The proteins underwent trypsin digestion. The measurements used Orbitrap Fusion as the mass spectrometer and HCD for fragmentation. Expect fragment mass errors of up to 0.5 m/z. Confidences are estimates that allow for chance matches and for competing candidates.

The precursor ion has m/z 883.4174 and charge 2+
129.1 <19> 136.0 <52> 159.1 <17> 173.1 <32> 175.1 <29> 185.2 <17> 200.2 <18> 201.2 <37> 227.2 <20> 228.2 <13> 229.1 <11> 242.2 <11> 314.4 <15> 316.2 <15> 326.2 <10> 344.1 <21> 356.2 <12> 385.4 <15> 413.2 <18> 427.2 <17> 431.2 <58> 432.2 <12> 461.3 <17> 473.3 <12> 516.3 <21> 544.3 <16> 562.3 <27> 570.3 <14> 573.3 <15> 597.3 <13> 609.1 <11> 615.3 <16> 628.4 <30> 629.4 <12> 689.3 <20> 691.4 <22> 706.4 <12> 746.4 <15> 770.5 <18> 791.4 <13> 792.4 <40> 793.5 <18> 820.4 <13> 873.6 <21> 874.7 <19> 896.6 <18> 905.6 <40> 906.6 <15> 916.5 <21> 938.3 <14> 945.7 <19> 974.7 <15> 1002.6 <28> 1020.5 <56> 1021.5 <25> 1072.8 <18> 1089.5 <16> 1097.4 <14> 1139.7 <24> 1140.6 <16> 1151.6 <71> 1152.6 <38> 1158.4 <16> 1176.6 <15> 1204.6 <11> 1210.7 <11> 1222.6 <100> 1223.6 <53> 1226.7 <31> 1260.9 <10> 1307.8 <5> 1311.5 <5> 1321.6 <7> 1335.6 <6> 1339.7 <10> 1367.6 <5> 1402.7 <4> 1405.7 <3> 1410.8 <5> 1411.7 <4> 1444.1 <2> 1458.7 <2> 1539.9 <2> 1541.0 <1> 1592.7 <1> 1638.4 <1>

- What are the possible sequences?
  1. SLDDIAMDLTETGTQR 0.99

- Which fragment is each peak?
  {"1222.6": "y11", "1151.6": "y10", "431.2": "b4", "1020.5": "y9", "1223.6": "y11 iso1", "792.4": "y7", "905.6": "y8", "1152.6": "y10 iso1", "201.2": "b2", "173.1": "a2", "175.1": "y1", "562.3": "y5", "1021.5": "y9 iso1", "691.4": "y6", "516.3": "a5", "413.2": "b4-18", "793.5": "y7 iso1", "461.3": "y4", "544.3": "b5", "615.3": "b6", "746.4": "b7", "316.2": "b3", "906.6": "y8 iso1", "597.3": "b6-18", "432.2": "b4 iso1", "1204.6": "b11", "1335.6": "y12"}

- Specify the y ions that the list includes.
  y1, y4, y5, y6, y7, y8, y9, y10, y11 and y12.

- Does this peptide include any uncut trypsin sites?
  Missed sites: 0.

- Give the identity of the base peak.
  The signal at m/z 1222.6 corresponds to y11, namely the last 11 residues (AMDLTETGTQR), charge 1+.

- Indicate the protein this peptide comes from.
  FERM domain-containing protein 4B (Frmd4b, Q920B0), residues 372 to 387.